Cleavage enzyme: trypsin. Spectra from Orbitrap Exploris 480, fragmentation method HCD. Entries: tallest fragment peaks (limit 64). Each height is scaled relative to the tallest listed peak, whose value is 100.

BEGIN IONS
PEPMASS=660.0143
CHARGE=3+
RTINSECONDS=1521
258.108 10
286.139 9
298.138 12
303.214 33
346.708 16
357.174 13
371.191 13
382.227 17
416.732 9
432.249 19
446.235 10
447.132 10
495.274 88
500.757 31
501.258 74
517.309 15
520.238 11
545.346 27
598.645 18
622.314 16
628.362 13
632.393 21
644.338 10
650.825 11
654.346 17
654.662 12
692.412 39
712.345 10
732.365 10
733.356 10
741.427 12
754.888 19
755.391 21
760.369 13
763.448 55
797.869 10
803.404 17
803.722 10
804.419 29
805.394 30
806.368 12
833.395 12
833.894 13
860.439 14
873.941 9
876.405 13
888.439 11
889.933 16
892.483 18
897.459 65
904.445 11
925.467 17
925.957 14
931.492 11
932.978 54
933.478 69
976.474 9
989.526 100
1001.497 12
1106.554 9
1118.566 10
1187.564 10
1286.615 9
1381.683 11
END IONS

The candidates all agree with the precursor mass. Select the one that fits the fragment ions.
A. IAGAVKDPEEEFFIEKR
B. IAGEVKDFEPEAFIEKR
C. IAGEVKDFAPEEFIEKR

B; IAGEVKDFEPEAFIEKR.

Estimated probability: 0.99
Annotation: 989.526: y8, 495.274: y8++, 933.478: y16++ M+1, 897.459: y15++, 763.448: y6, 932.978: y16++, 692.412: y5, 303.214: y2, 804.419: y13++, 545.346: y4, 755.391: y12++ M+1, 432.249: y3, 754.888: y12++, 892.483: y7, 654.346: prec-NH3+++, 382.227: y6++, 622.314: y16+++, 346.708: y5++, 860.439: b8, 357.174: int(AGEV), 371.191: b4, 298.138: int(PEA), 520.238: int(KDFE), 888.439: y15-H2O++, 1118.566: y9, 258.108: int(AGE), 286.139: int(GEV), 1286.615: b12